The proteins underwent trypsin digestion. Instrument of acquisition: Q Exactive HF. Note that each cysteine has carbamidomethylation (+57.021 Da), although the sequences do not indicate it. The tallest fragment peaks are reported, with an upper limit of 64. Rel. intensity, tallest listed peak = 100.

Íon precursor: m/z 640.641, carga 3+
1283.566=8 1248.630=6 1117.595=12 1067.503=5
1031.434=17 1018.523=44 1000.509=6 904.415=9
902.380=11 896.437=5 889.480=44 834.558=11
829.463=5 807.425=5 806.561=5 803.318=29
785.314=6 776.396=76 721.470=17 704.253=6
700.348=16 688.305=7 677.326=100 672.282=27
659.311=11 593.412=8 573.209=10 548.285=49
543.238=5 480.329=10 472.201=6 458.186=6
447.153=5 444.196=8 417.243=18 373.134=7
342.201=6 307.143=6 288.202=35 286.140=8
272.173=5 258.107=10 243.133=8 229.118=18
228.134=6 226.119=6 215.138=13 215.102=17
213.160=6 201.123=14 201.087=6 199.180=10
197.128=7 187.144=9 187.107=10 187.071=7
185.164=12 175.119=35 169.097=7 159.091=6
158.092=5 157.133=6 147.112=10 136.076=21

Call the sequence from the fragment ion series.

Precursor neutral mass is 1918.901 Da (m/z 640.641, charge state 3+).

y ions in order from the C-terminus, measured from water plus a proton (19.018):
y1 175.119: +156.101 = R
y2 288.202: +113.083 = L/I
y3 417.243: +129.041 = E
y4 548.285: +131.042 = M
y5 677.326: +129.041 = E
y6 776.396: +99.070 = V
y7 889.480: +113.084 = L/I
y8 1018.523: +129.043 = E
y9 1117.595: +99.072 = V
y10 1248.630: +131.035 = M
Last y ion to whole peptide (MH+): 671.28 = an unresolved gap

From the N-terminus, the b series, with one proton (1.007) as its origin:
b2 215.102: +214.095 = maybe D + V; order not shown
b3 286.140: +71.038 = A
b? 472.201: +186.061 = maybe W, or A + D, or E + G; order not shown
b? 543.238: +71.037 = A
b? 672.282: +129.044 = E
b? 803.318: +131.036 = M
b? 1031.434: +228.116 = maybe D + L/I, or E + V; order not shown

These singly charged ions give only part of the sequence: [214.095 Da]A[186.061 Da]AEMVELVEMELR. Each L may be isoleucine.

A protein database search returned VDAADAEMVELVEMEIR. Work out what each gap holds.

- VD: calculated 214.095, observed 214.095
- AD: calculated 186.064, observed 186.061
Whole peptide: calculated 1918.902 Da, measured 1918.901.

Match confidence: almost certain, 99%
Marked peaks: 677.326 = y(5); 776.396 = y(6); 548.285 = y(4); 1018.523 = y(8); 889.480 = y(7); 175.119 = y(1); 288.202 = y(2); 803.318 = b(8); 672.282 = b(7); 229.118 = VE internal; 417.243 = y(3); 215.102 = b(2); 1031.434 = b(10); 201.123 = VE-CO internal; 215.138 = EL-CO internal; 185.164 = LV-CO internal; 1117.595 = y(9); 659.311 = y(5)-H2O; 187.107 = a(2); 258.107 = DAA internal; 286.140 = b(3); 243.133 = EL internal; 187.071 = DA internal; 373.134 = DAAD internal; 1000.509 = y(8)-H2O; 785.314 = b(8)-H2O; 201.087 = AE internal; 213.160 = LV internal; 342.201 = VEL internal; 472.201 = b(5); 1248.630 = y(10); 543.238 = b(6); 447.153 = DAEM internal; 158.092 = y(1)-NH3